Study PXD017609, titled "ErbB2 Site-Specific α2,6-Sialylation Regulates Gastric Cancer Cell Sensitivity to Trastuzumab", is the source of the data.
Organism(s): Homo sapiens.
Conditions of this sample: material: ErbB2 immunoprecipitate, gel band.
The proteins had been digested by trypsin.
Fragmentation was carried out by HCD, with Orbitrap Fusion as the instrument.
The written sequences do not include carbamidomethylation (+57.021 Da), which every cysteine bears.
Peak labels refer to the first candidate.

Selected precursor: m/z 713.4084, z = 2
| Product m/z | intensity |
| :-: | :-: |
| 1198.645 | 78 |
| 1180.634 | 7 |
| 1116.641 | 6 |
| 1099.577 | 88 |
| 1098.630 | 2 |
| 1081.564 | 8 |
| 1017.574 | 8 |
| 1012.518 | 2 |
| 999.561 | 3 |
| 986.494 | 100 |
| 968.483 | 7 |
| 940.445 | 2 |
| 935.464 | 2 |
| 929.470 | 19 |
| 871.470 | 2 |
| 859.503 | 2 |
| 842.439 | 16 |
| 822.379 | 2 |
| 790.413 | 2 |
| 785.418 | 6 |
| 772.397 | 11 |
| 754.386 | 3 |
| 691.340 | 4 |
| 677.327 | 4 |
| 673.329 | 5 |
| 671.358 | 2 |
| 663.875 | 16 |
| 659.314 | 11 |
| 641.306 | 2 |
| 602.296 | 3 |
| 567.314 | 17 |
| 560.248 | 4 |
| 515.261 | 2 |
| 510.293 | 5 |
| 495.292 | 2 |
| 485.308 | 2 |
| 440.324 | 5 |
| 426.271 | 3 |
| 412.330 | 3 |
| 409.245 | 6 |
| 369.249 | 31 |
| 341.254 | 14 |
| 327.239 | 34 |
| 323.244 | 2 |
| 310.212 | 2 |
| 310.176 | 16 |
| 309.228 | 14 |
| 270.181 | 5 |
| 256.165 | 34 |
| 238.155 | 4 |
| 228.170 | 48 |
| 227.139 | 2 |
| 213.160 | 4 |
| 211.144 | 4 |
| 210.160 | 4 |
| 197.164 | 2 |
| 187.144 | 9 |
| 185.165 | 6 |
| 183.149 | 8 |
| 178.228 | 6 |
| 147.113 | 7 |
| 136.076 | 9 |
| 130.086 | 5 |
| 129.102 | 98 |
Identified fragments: y1 +K = 147.11; y2 +Y = 310.18; y3 +V = 409.25; y4 +T = 510.29; y5 +G = 567.31; y7 +AF = 785.42; y8 +G = 842.44; y9 +S = 929.47; y10 +G = 986.49; y11 +L = 1099.58; y12 +V = 1198.65; y13++ +K = 663.88; b2 +VK = 228.17; b3 +V = 327.24; b4 +L = 440.32; b9 = 859.50; b11 +GT = 1017.57; b12 +V = 1116.64; y1-H2O = 129.10; y1-NH3 = 130.09; y10-H2O = 968.48; y11-H2O = 1081.56; y12-H2O = 1180.63; b2-H2O = 210.16; b2-NH3 = 211.14; b3-H2O = 309.23; b3-NH3 = 310.21; b11-H2O = 999.56; b12-H2O = 1098.63; a4 = 412.33; internal-VL-CO = 185.17; internal-VL = 213.16; internal-VLG = 270.18; internal-KVL = 341.25; imm. Y = 136.08
Peptide call: VKVLGSGAFGTVYK
Estimated probability: 0.99
Theoretical neutral mass: 1424.8028 Da
Error: -0.4 ppm
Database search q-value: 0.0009
Precursor neutral mass: 1424.802 Da